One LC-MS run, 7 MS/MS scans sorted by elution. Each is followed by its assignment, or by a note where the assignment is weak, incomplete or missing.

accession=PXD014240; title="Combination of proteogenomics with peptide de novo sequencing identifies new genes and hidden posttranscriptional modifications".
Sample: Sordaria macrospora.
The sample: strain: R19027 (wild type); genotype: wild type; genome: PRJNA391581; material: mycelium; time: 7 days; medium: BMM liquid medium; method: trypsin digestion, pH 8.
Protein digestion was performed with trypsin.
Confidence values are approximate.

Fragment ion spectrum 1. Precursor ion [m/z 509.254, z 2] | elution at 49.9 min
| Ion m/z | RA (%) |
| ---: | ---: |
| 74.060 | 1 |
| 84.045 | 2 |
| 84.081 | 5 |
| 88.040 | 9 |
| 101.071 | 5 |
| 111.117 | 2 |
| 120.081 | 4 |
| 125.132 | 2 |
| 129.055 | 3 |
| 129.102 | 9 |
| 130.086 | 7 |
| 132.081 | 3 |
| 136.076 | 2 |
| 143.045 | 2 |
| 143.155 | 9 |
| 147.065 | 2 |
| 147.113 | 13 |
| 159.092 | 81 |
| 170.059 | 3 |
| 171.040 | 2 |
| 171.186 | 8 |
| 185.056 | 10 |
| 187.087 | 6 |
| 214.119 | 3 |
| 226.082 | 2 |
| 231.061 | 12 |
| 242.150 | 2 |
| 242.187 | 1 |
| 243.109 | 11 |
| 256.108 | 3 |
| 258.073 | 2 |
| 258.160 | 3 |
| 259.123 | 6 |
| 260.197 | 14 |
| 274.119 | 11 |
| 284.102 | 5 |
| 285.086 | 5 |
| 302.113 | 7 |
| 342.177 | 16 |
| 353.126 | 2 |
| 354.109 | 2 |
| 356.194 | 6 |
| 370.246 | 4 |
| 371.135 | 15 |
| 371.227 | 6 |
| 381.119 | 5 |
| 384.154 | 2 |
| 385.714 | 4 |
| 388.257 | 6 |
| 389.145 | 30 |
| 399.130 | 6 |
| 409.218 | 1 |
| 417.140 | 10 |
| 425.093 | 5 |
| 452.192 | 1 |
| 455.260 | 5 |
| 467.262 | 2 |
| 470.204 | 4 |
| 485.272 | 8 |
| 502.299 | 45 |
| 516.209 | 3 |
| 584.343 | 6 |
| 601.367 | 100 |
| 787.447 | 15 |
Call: DN[Deamidated]WVNQLK
Confidence in the match: near certain, 98%
Alternative assignments: nothing close
Annotation: y5 = 601.37, immonium W = 159.09, y4 = 502.30, a3 = 389.15, int(VNQ) = 342.18, y6 = 787.45, y2 = 260.20, y1 = 147.11, b2 = 231.06, int(NQ) = 243.11, int(N[Deamidated]W-28) = 274.12, b3 = 417.14, a1 = 88.04, y1-18 = 129.10, y4-17 = 485.27, int(N[Deamidated]W) = 302.11, y1-17 = 130.09, y5-17 = 584.34, y3-17 = 371.23, b3-18 = 399.13, y3 = 388.26, int(NQL) = 356.19, immonium Q = 101.07, int(VNQL) = 455.26, immonium K-17 = 84.08, y3-18 = 370.25, y6-17(2+) = 385.71, b4 = 516.21, int(VN) = 214.12, immonium Q-17 = 84.05, int(QL) = 242.15, y2-18 = 242.19

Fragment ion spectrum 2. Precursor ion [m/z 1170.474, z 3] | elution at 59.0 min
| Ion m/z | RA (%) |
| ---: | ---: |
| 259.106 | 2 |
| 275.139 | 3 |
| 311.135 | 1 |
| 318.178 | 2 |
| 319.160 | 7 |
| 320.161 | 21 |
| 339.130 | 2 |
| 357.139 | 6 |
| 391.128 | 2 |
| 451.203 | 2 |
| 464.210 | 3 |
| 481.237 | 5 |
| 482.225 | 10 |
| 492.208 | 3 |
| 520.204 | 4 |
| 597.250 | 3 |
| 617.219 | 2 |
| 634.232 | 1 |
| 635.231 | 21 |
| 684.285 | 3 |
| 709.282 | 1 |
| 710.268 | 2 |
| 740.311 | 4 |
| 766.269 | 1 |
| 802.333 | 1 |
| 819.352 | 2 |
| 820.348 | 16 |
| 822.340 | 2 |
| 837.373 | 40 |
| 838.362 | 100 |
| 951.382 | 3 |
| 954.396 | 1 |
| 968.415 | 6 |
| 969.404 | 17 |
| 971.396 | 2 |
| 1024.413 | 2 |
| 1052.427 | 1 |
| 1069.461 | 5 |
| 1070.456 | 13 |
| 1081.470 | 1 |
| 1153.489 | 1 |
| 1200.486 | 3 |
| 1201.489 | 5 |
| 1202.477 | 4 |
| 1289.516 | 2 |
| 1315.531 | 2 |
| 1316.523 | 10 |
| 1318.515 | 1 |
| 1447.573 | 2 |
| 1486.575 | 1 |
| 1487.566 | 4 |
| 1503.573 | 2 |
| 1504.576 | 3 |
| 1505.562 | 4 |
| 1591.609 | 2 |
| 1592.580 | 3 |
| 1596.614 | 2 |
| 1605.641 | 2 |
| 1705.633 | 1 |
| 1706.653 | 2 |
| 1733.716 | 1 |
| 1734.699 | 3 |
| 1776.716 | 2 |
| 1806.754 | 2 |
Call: GYVMSDWNAQHTTNGAANSGMDMTMPGSDYN[Deamidated]GK
Confidence in the match: very likely, 90%
Alternative assignments: nothing close
Annotation: y8 = 838.36, b3 = 320.16, int(PGSDYN[Deamidated]) = 635.23, y9 = 969.40, y8-18 = 820.35, y10 = 1070.46, y12 = 1316.52, y4 = 482.23, y3 = 319.16, int(PGSD) = 357.14, y11 = 1201.49, int(PGSDY) = 520.20, y14-17 = 1487.57, y14 = 1504.58, y5 = 597.25, y9-18 = 951.38, y6 = 684.29, b4 = 451.20, b9 = 1024.41, b11 = 1289.52, y17 = 1776.72, int(SGMD) = 391.13, int(NSG) = 259.11, y15 = 1591.61, y13 = 1447.57, y16 = 1705.63, y10-18 = 1052.43, y28(2+) = 1486.58, b16 = 1733.72

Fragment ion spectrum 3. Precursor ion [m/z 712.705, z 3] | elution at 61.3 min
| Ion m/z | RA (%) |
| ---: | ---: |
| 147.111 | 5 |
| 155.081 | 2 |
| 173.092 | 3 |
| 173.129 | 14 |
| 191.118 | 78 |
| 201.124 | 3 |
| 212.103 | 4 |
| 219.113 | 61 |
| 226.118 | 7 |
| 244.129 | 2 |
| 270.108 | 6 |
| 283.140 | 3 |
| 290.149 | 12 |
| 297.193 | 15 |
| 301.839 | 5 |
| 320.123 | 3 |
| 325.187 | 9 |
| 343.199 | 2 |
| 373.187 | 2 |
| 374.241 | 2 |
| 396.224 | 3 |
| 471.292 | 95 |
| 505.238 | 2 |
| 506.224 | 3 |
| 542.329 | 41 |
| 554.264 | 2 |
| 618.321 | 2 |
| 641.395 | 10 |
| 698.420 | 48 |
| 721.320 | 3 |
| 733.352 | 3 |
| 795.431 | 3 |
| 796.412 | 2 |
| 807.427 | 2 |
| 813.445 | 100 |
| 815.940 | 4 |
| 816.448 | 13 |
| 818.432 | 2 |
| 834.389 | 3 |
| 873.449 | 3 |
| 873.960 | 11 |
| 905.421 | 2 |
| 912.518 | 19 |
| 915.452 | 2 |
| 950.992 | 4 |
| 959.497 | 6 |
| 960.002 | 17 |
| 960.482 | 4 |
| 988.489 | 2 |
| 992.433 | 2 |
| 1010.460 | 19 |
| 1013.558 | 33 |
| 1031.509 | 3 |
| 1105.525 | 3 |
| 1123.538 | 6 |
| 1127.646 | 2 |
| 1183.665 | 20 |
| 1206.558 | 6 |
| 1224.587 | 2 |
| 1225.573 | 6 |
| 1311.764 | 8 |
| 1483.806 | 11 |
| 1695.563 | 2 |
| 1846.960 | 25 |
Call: AFATDFGDKGITVN[Deamidated]GVAPGGIK
Confidence in the match: near certain, 99%
Alternative assignments: nothing close
Annotation: y9 = 813.45, y5 = 471.29, a2 = 191.12, b2 = 219.11, y8 = 698.42, y6 = 542.33, y11 = 1013.56, y19 = 1846.96, y13 = 1183.67, y10 = 912.52, b10 = 1010.46, int(TV-28) = 173.13, b3 = 290.15, y16 = 1483.81, y7 = 641.40, int(GVAP) = 325.19, y14 = 1311.76, int(APG) = 226.12, y20(2+) = 959.50, b11 = 1123.54, y1 = 147.11, int(PGG) = 212.10, y20-17(2+) = 950.99, y17(2+) = 815.94, b11-18 = 1105.53, b5 = 506.22, y18(2+) = 873.45, int(DFG) = 320.12, int(AT) = 173.09, int(APGG) = 283.14, int(TV) = 201.12, int(DK) = 244.13, b12 = 1224.59, y17-17(2+) = 807.43, int(PG) = 155.08, b10-18 = 992.43, y4 = 374.24, y9-17 = 796.41, b4-18 = 373.19

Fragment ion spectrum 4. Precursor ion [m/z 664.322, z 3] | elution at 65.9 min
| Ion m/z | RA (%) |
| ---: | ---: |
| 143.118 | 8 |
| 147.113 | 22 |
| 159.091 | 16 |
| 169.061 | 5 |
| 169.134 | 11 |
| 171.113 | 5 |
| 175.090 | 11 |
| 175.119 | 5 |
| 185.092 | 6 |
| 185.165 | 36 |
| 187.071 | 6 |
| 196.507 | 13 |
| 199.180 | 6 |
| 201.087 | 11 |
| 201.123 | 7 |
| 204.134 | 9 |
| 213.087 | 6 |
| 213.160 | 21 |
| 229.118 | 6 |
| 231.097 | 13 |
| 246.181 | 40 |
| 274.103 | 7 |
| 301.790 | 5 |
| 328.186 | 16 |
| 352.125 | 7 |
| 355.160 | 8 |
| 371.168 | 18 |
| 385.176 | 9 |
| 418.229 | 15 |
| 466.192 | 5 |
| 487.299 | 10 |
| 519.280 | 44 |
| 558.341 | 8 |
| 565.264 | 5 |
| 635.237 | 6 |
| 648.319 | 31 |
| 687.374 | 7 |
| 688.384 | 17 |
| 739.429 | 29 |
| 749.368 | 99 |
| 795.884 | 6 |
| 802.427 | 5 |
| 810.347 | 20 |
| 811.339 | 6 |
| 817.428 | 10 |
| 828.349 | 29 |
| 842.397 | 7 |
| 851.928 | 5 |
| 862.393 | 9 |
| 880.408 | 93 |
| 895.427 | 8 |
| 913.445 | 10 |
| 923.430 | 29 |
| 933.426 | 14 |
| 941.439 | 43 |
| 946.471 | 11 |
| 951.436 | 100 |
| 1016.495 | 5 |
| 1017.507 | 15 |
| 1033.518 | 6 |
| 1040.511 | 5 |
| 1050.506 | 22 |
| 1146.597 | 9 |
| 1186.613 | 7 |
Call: VLDMQD[Dehydrated]GSIVAMTETGDVK
Confidence in the match: likely, 70%
Alternative assignments: VLDMQDGS[Dehydrated]IVAMTETGDVK (long shot, 10%)
Annotation, taking the likeliest candidate: y9 = 951.44, y7 = 749.37, y8 = 880.41, y5 = 519.28, b9 = 941.44, y2 = 246.18, a2 = 185.17, y6 = 648.32, b9-18 = 923.43, b8 = 828.35, y10 = 1050.51, y1 = 147.11, b2 = 213.16, b8-18 = 810.35, b3 = 328.19, y4 = 418.23, y9-18 = 933.43, int(TE) = 231.10, a9 = 913.45, y8-18 = 862.39, int(VA-28) = 143.12, int(D[Dehydrated]GSI) = 355.16, int(SI) = 201.12, int(TGD) = 274.10, int(LD) = 229.12, int(TE-18) = 213.09, b10 = 1040.51, int(VA) = 171.11

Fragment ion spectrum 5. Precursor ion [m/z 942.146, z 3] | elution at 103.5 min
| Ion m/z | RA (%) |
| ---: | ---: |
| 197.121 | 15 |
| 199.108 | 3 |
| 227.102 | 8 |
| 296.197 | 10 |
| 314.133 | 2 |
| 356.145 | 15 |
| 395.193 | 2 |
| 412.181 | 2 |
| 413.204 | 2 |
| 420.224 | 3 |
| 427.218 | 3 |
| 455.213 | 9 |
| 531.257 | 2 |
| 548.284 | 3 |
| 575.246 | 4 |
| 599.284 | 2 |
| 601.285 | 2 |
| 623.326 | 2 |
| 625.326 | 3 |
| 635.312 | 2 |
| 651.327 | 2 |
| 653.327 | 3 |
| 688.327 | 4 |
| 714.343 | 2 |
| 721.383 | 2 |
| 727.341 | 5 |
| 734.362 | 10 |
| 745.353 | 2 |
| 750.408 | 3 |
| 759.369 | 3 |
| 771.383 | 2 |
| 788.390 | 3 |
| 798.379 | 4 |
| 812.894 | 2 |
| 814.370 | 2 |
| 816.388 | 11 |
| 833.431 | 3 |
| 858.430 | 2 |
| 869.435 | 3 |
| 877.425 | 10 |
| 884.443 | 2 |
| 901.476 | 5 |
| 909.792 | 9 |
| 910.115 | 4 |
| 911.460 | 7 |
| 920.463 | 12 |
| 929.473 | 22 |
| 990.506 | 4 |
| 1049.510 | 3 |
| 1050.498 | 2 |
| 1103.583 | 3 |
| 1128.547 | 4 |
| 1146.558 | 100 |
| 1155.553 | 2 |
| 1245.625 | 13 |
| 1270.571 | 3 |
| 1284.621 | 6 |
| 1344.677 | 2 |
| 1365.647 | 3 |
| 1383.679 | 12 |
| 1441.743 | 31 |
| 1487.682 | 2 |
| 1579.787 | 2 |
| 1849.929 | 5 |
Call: GLASD[Dehydrated]GGLYIPEEVPVVPESVWQSWK
Confidence in the match: likely, 75%
Alternative assignments: GLAS[Dehydrated]DGGLYIPEEVPVVPESVWQSWK (long shot, 15%)
Annotation, taking the likeliest candidate: y9 = 1146.56, y12 = 1441.74, b10 = 929.47, int(PEE) = 356.15, y10 = 1245.63, b14 = 1383.68, y7 = 920.46, b9 = 816.39, y5 = 734.36, int(VPV) = 296.20, int(PEEV) = 455.21, int(PE) = 227.10, b10-18 = 911.46, b13 = 1284.62, a10 = 901.48, int(PESVWQ) = 727.34, y9-18 = 1128.55, b9-18 = 798.38, y4 = 548.28, int(PE-28) = 199.11, y8 = 1049.51, a9 = 788.39, y3 = 420.22, b8 = 653.33, y6 = 833.43, b14-18 = 1365.65, a8 = 625.33, y12(2+) = 721.38, b16 = 1579.79, y10(2+) = 623.33, int(PES) = 314.13, b12 = 1155.55, y11 = 1344.68, int(VPES) = 413.20, int(PESVW) = 599.28, y4-17 = 531.26, b8-18 = 635.31

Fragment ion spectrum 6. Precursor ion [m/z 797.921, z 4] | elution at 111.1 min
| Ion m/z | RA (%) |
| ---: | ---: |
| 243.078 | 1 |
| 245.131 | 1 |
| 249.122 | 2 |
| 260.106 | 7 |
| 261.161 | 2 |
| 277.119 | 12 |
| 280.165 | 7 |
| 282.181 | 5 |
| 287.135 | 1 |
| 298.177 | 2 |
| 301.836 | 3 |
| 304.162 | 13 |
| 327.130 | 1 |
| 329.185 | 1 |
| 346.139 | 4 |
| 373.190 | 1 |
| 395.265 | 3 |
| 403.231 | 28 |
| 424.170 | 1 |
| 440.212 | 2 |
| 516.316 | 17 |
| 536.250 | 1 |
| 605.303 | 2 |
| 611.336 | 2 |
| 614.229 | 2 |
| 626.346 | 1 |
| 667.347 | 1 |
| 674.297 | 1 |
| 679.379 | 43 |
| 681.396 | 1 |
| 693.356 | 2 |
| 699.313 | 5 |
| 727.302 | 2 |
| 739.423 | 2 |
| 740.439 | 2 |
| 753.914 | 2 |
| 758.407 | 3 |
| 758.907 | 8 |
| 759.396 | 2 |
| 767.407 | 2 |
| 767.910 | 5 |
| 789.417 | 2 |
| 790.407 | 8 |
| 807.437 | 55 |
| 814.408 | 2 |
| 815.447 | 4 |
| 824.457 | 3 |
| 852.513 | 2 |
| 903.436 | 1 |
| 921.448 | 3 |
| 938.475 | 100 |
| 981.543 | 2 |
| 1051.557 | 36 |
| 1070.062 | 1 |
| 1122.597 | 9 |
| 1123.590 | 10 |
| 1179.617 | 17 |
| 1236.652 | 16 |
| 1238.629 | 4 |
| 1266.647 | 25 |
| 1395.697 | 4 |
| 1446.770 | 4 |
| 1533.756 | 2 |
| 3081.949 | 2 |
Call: IPALTDKLED[Dehydrated]GTPISLFESGAIMQYLVER
Confidence in the match: likely, 65%
Alternative assignments: IPALTDKLEDGT[Dehydrated]PISLFESGAIMQYLVER (long shot, 10%); IPALTDKLE[Dehydrated]DGTPISLFESGAIMQYLVER (long shot, 10%)
Annotation, taking the likeliest candidate: y7 = 938.48, y6 = 807.44, y5 = 679.38, y8 = 1051.56, y3 = 403.23, y11 = 1266.65, y4 = 516.32, y10 = 1179.62, b12 = 1236.65, y2 = 304.16, int(FE) = 277.12, y9 = 1122.60, b15-17(2+) = 758.91, y6-17 = 790.41, int(PIS-18) = 280.17, int(MQ) = 260.11, b3 = 282.18, b16-17(2+) = 815.45, b14 = 1446.77, y12 = 1395.70, b15-18(2+) = 758.41, b4 = 395.27, y7-17 = 921.45, int(PIS) = 298.18, b7 = 739.42, int(LF) = 261.16, int(FE-28) = 249.12, b9 = 981.54, y6-18 = 789.42, b6 = 611.34, b8 = 852.51, b15(2+) = 767.41, y2-17 = 287.14, int(IMQY) = 536.25, int(PALTDK) = 626.35, int(IMQ) = 373.19, int(IM) = 245.13, b13(2+) = 667.35

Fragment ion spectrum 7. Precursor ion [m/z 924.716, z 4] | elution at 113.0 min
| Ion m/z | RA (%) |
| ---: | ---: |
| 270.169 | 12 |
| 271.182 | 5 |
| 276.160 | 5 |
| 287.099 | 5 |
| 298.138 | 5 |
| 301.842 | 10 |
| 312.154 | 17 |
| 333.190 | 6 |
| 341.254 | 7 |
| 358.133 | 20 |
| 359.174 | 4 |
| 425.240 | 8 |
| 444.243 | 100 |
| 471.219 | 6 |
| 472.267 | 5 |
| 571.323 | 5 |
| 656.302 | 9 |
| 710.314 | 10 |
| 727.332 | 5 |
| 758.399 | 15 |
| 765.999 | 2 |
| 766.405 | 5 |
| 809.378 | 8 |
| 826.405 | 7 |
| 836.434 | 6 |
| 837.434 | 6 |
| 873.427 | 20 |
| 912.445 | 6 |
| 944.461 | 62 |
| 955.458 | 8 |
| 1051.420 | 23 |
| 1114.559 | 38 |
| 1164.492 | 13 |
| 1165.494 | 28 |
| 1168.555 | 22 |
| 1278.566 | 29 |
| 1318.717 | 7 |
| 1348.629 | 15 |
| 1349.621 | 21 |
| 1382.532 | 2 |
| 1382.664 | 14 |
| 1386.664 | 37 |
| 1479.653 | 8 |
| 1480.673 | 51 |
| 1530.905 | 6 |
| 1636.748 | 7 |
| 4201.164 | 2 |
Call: DGNAINAAVQN[Deamidated]VVDLYGAPDVLVNSAGIADSNIPAEK
Confidence in the match: toss-up, 45%
Alternative assignments: DGNAINAAVQ[Deamidated]NVVDLYGAPDVLVNSAGIADSNIPAEK (toss-up, 45%)
Annotation, taking the likeliest candidate: y4 = 444.24, y9 = 944.46, y11 = 1114.56, y14 = 1386.66, b12 = 1168.56, y8 = 873.43, b4 = 358.13, int(PDV) = 312.15, y7 = 758.40, b14 = 1382.66, b8-17 = 710.31, b7 = 656.30, int(PDVL) = 425.24, b9-17 = 809.38, b9 = 826.41, b5 = 471.22, b8 = 727.33, int(PAE) = 298.14, b3 = 287.10, y2 = 276.16